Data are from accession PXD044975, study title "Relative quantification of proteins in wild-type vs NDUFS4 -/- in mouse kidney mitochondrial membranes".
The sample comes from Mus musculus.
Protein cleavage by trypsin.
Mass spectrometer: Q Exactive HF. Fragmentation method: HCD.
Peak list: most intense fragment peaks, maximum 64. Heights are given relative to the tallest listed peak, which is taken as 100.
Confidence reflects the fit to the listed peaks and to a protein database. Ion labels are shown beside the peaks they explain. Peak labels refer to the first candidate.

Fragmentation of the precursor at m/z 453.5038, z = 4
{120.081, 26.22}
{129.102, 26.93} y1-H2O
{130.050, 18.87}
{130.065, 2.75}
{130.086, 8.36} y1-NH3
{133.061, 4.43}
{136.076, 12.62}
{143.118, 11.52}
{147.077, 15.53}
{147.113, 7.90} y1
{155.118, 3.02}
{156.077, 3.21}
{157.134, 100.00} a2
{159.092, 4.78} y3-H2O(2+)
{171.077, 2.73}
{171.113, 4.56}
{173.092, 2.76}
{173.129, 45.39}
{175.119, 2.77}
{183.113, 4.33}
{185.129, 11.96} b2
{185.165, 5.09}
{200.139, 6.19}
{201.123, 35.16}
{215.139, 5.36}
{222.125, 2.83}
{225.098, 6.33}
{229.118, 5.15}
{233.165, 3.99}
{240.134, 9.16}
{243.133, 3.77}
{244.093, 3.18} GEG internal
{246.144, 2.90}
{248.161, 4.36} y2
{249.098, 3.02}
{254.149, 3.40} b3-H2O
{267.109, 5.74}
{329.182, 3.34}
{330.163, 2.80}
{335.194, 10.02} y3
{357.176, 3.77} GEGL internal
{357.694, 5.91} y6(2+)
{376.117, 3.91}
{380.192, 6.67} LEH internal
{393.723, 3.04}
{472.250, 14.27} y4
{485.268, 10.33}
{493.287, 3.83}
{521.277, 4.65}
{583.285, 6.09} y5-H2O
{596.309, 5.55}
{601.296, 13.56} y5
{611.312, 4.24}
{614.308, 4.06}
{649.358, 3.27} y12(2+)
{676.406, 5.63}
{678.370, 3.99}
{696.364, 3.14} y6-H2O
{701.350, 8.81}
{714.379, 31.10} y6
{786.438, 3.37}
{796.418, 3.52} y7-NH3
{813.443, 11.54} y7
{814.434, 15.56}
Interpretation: AISLEKGEGLVLEHSTK (confidence 99%)
Modified residues: none
Molecular formula: C79H135N21O27
Theoretical neutral mass: 1809.9836 Da
Cleavages seen: 9 of 16
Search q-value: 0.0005
Taxon: Mus musculus
Order taken from the database: A1-I2, S3-E5, K6-L10